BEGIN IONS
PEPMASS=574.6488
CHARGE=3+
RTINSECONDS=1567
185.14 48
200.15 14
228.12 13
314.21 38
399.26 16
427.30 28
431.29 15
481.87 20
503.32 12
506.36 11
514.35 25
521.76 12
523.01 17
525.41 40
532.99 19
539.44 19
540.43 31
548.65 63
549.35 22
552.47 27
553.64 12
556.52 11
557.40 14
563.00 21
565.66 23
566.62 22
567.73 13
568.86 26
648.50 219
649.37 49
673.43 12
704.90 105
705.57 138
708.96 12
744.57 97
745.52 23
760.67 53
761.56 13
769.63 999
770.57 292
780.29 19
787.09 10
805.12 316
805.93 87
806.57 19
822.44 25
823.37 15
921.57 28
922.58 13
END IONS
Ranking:
#1 IAEIFVSTDKDGTVVK, almost certain
Formula: C77H128N18O26
Calculated mass: 1720.9247 Da
Backbone bonds with an ion: 6 of 15
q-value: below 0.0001
Order not shown by the fragments: F5-V6, T8-K16
Peaks accounted for: y14++ at 769.63, y15++ at 805.12, y12++ at 648.50, y13++ at 704.90, b2+ at 185.14, y10++ at 525.41, b3+ at 314.21, b4+ at 427.30, precursor-H2O+++ at 568.86, y9++ at 481.87

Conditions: The biological source of the sample is Eubacterium limosum. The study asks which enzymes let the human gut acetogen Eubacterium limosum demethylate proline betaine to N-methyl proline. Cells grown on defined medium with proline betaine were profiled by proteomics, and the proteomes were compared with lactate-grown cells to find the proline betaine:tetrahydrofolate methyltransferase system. Conditions of this sample: strain: ATCC 8486; material: cells; medium: defined medium with 50 mM proline betaine; treatment: growth substrate proline betaine. Proteins were proteolysed with trypsin. Note that the instrument was Orbitrap Fusion. Expect fragment mass errors of up to 0.5 m/z.